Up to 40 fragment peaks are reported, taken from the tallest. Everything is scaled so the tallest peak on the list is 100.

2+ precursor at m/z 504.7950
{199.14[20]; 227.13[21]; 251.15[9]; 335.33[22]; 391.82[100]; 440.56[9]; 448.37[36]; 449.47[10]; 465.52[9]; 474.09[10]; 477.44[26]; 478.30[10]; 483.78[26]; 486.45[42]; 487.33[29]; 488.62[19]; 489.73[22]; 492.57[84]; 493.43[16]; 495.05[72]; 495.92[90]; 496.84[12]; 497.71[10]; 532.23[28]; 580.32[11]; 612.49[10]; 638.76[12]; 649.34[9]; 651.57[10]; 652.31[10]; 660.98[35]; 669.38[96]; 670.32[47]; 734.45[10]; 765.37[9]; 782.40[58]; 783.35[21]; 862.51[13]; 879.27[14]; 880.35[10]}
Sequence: LLLHQEGAK - very high, 99%
Formula: C45H77N13O13
Calculated monoisotopic mass: 1007.5764 Da
Share of listed intensity explained: 56%
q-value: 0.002
From protein: Catenin beta-1 (CTNNB1, P35222)
Residues: 262-270
Species: Homo sapiens
Cleavage: one end was not made by the enzyme
Residues the ladder does not order: Q5-E6, G7-A8
Fragment annotation: 391.82 (y(7)++), 669.38 (y(6)), 495.92 (precursor-H2O++), 782.40 (y(7)), 670.32 (y(6) isotope), 448.37 (y(8)++), 532.23 (y(5)), 477.44 (b(4)), 335.33 (y(6)++), 227.13 (b(2)), 783.35 (y(7) isotope), 199.14 (a(2)), 862.51 (b(8)), 478.30 (b(4) isotope), 734.45 (b(6)), 652.31 (y(6)-NH3), 765.37 (y(7)-NH3)

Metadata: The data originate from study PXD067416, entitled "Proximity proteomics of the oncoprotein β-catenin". The specimen is from Homo sapiens. Sample details: strain: HEK293T; material: cells, streptavidin pull-down of biotinylated proteins; genotype: BioID-CTNNB1 fusion, transient; treatment: biotin; dose: 50 µM biotin; time: 18 h biotin labelling; medium: DMEM with 10% fetal bovine serum. The proteins had been digested by trypsin. Instrument used: LTQ Orbitrap Velos. Fragmentation used: CID. Fragment m/z values are accurate only to about 0.5.